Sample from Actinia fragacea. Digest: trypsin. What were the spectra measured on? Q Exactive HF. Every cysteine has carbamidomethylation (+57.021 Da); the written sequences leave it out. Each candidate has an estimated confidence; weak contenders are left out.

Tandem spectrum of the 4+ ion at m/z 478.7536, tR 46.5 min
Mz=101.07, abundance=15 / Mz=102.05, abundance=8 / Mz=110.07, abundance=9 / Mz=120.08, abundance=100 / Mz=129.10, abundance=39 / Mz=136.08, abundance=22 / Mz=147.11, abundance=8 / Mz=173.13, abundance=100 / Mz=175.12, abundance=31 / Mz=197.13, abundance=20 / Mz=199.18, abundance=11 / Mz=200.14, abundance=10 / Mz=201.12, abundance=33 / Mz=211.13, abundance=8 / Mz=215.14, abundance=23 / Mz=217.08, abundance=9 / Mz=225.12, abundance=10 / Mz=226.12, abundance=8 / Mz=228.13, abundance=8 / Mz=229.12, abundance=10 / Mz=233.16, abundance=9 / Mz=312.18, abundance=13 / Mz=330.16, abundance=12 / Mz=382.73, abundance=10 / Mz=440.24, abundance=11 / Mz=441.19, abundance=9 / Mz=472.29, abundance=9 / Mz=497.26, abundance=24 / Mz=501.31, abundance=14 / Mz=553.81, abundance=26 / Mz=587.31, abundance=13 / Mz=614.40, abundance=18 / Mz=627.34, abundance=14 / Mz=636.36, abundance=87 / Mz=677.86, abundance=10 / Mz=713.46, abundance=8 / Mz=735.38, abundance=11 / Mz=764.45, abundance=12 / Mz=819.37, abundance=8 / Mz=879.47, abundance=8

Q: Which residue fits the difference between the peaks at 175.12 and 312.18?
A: The gap is 137.06, which matches histidine (H), residue mass 137.06.

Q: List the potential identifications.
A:
* TVELDTFLNDKPVQHR (prob. 0.99)

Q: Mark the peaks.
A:
173.13,a2
120.08,Imm-F
636.36,y5
201.12,b2
175.12,y1
553.81,y9(2+)
497.26,y8(2+)
197.13,PV internal
101.07,Imm-Q
627.34,y10(2+)
312.18,y2
330.16,b3
764.45,y6
440.24,y3
735.38,y12(2+)
382.73,y6(2+)
677.86,y11(2+)
229.12,VE internal
200.14,LN-28 internal
110.07,Imm-H
217.08,DT internal
228.13,LN internal
102.05,Imm-E
879.47,y7

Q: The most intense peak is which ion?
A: The ion a2 accounts for m/z 173.13: the first 2 residues (TV), charge 1+, minus CO.

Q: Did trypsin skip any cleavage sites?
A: None present.

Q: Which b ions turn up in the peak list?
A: b2 and b3.

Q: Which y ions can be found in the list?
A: y1, y2, y3, y5, y6, y7, y8, y9, y10, y11 and y12.